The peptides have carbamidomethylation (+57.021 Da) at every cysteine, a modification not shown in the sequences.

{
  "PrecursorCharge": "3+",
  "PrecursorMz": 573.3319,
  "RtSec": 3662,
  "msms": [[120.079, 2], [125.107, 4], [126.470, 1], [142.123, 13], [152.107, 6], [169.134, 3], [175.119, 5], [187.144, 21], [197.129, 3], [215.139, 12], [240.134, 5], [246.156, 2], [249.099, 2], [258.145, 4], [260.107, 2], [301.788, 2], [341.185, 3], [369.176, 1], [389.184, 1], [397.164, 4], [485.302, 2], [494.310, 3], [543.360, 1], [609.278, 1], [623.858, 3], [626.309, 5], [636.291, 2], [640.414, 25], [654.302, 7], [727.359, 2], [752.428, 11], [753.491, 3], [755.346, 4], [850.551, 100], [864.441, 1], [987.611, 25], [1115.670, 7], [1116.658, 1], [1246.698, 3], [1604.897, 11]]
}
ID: LTGSIMQHPLPALLAR
How sure: near certain
Modified residues: none
Precursor error: +1.7 ppm
Intensity explained: 79%
Order not shown by the fragments: G3-I5, P9-L10, A12-L14
Peak assignments:
ion	m/z
y1+	175.12
a2+	187.14
b2-H2O+	197.13
b2+	215.14
internal GSI-H2O	240.13
y2+	246.16
internal GSI	258.15
internal MQ	260.11
b4-H2O+	341.19
internal GSIM	389.18
internal MQH	397.16
y9++	494.31
y5+	543.36
y11++	623.86
y6+	640.41
y14++	752.43
y8+	850.55
y9+	987.61
y10+	1115.67
y15+	1604.90

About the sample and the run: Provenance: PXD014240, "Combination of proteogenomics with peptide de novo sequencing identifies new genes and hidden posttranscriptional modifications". Sample species: Sordaria macrospora. Recorded for this sample: strain: R19027 (wild type); genotype: wild type; genome: PRJNA391581; material: mycelium; time: 7 days; medium: BMM liquid medium; method: trypsin digestion, pH 8. Protein digestion was performed with trypsin.